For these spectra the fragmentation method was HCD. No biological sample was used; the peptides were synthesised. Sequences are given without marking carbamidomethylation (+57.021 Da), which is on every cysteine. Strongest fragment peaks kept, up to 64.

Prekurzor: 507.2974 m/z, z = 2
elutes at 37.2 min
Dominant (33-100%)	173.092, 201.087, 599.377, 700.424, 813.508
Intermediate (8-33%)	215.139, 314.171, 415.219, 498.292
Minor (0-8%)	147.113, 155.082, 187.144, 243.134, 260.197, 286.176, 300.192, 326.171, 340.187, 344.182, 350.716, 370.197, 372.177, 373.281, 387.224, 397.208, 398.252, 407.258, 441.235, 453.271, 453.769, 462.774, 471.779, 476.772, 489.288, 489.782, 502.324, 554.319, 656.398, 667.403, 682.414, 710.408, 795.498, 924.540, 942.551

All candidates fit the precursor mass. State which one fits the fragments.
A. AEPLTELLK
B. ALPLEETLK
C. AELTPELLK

Candidate C, AELTPELLK.

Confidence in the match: 99%
Ions assigned: [(147.11, "y1"), (173.09, "a2"), (187.14, "internal LT-CO"), (201.09, "b2"), (215.14, "internal LT"), (243.13, "internal EL"), (260.20, "y2"), (286.18, "a3"), (300.19, "y5²⁺"), (314.17, "b3"), (326.17, "internal ELT-H2O"), (340.19, "internal PEL"), (344.18, "internal ELT"), (350.72, "y6²⁺"), (373.28, "y3"), (387.22, "a4"), (397.21, "b4-H2O"), (398.25, "y7-H2O²⁺"), (407.26, "y7²⁺"), (415.22, "b4"), (441.24, "internal ELTP"), (453.27, "internal PELL"), (462.77, "y8-H2O²⁺"), (471.78, "y8²⁺"), (498.29, "prec-H2O²⁺"), (502.32, "y4"), (599.38, "y5"), (682.41, "y6-H2O"), (700.42, "y6"), (795.50, "y7-H2O"), (813.51, "y7"), (924.54, "y8-H2O"), (942.55, "y8")]